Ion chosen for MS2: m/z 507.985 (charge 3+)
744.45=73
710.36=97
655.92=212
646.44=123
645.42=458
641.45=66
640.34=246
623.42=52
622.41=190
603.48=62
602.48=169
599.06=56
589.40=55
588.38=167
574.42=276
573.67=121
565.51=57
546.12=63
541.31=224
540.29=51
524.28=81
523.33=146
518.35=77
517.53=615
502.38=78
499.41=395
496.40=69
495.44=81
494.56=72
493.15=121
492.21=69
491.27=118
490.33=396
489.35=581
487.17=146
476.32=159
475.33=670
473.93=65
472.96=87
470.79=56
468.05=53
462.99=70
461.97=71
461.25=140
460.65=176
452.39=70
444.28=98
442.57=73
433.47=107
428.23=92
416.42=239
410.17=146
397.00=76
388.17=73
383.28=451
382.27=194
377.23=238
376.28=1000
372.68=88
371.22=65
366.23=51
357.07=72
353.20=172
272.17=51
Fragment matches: {"376.28": "y1+", "489.35": "y2+", "602.48": "y3+", "574.42": "b3+", "460.65": "b6++", "517.53": "b7++", "428.23": "b2-NH3+", "377.23": "y1+ isotope", "603.48": "y3+ isotope"}
Peptide call: SK[TMT6plex]EFAQIIK[TMT6plex]
Confidence: 95%
Molecular formula: C65[13C]8H122N14[15N]2O18; Monoisotopic mass: 1520.9332 Da; Share of listed intensity explained: 30%; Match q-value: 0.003; Species: Homo sapiens; Residues whose order the peaks leave open: S1-E3, F4-Q6

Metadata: The sample analysed here came from Homo sapiens. Protein digestion was performed with trypsin. Which instrument and fragmentation? Orbitrap Fusion Lumos and CID. Fragment tolerance: 0.5 m/z.